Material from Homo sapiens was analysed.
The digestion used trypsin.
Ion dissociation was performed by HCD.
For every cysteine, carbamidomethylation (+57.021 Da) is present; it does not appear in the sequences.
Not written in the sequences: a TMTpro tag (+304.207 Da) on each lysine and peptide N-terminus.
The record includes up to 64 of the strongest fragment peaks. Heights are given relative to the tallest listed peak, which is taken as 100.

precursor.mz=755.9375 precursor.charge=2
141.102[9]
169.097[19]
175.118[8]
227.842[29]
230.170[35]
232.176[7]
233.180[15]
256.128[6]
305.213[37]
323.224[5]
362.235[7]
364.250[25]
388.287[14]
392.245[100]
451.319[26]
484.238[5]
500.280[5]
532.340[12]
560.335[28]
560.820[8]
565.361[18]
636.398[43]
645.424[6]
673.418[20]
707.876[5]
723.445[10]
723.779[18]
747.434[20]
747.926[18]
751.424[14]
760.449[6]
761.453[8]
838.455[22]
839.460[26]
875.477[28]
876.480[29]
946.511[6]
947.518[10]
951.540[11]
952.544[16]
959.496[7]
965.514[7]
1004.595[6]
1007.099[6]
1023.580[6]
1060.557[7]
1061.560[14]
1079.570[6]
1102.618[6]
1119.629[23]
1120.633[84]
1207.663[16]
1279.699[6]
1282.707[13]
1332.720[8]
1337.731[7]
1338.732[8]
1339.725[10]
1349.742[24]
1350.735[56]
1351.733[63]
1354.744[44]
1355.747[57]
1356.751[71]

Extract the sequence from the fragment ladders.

Taking the precursor at m/z 755.9375 with its charge of 2+, we get a neutral mass of 1509.860 Da.

The y ions, taken from the C-terminus, build up from water plus a proton (19.018):
y1 451.319: +432.301 = K(+304.21)
y2 565.361: +114.042 = N
y3 636.398: +71.037 = A
y4 751.424: +115.026 = D
y5 838.455: +87.031 = S
y6 951.540: +113.085 = L/I
y8 1119.629: +168.089 = a gap, perhaps A + P
From the last y ion to the intact peptide (MH+): 391.24 = S with the terminal +304.21

b-ion ladder, read starting at the N-terminus, from a single proton (1.007):
b1 392.245: +391.238 = S with the terminal +304.21
b3 560.335: +168.090 = a gap, perhaps A + P
b4 673.418: +113.083 = L/I
b5 760.449: +87.031 = S
b6 875.477: +115.028 = D
b7 946.511: +71.034 = A
b8 1060.557: +114.046 = N
Difference between MH+ less water and the last b ion: 432.30 = K(+304.21)

From these steps alone: S(168.090 Da)LSDANK. L = Leu or Ile.

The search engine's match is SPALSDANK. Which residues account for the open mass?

The gap of 168.090 is PA, calculated 168.090.
Total: 1509.865 Da calculated, 1509.860 Da from the precursor.

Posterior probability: 0.99
Peak assignments: intact tag 305.21, a1 364.25, b1 392.25, y1 451.32, PALSD internal 484.24, a3 532.34, b3 560.34, y2 565.36, y3 636.40, a4 645.42, b4 673.42, y4 751.42, b5 760.45, y5 838.46, b6 875.48, b6 13C 876.48, b7 946.51, y6 951.54, b8 1060.56, y8 1119.63